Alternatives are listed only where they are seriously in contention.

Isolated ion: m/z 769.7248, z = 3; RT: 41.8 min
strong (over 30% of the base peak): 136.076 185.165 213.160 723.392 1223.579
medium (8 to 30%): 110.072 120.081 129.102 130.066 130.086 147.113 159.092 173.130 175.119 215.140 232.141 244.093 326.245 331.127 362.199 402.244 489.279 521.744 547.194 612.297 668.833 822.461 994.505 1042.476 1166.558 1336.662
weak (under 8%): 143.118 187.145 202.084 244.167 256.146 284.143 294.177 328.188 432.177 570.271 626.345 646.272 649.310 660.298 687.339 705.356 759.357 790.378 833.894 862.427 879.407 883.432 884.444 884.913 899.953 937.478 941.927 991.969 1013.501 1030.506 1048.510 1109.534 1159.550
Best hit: VIIVDTSNEIGGDGDVPHSGIGR
Confidence: firm
Modifications: none | Formula: C97H159N29O36 | Share of listed intensity explained: 64% | Observed mass: 2306.153 Da | Order taken from the database: V1-I2, D5-T6, N8-E9, G14-D15, G20-I21
Peak assignments: 110.07 -> immonium H | 175.12 -> y1 | 185.17 -> a2 | 202.08 -> int(SN) | 213.16 -> b2 | 232.14 -> y2 | 244.09 -> int(NE) | 326.25 -> b3 | 328.19 -> int(IVD) | 331.13 -> int(SNE) | 362.20 -> y7^2+ | 402.24 -> y4 | 489.28 -> y5 | 612.30 -> y13^2+ | 626.35 -> y6 | 668.83 -> y14^2+ | 723.39 -> y7 | 790.38 -> y16^2+ | 822.46 -> y8 | 833.89 -> y17^2+ | 941.93 -> y19^2+ | 994.51 -> y10 | 1109.53 -> y11 | 1166.56 -> y12 | 1223.58 -> y13 | 1336.66 -> y14

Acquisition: Organism of origin: Triticum aestivum. Experimental condition: material: protoplasts; genotype: transient expression of TaSGT1-GFP; treatment: bait TaSGT1-GFP; time: 16 h after transfection; extract: immunoprecipitation eluate. The protein sample was treated with trypsin for digestion. Fragmentation by HCD.